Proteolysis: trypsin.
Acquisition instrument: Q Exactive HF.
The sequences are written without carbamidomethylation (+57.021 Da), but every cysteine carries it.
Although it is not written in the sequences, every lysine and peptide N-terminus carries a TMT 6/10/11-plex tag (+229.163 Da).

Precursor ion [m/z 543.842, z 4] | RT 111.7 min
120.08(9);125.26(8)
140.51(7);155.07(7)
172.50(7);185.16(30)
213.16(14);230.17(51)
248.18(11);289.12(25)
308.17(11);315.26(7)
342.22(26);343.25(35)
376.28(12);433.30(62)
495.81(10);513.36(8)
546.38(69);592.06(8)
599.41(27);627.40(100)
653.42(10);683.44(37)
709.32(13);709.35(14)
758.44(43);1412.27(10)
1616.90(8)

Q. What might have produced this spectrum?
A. LLGNMIVIVLGHHLGK (confident)

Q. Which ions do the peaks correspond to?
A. 185.16 is int(IV-CO) | 213.16 is int(IV) | 230.17 is whole tag | 308.17 is int(LGH) | 315.26 is a1 | 342.22 is y4++ | 343.25 is b1 | 376.28 is y1 | 433.30 is y2 | 495.81 is y7++ | 513.36 is b3 | 546.38 is y3 | 599.41 is a4 | 627.40 is b4 | 683.44 is y4 | 758.44 is b5

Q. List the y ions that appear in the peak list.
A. y1, y2, y3, y4 and y7.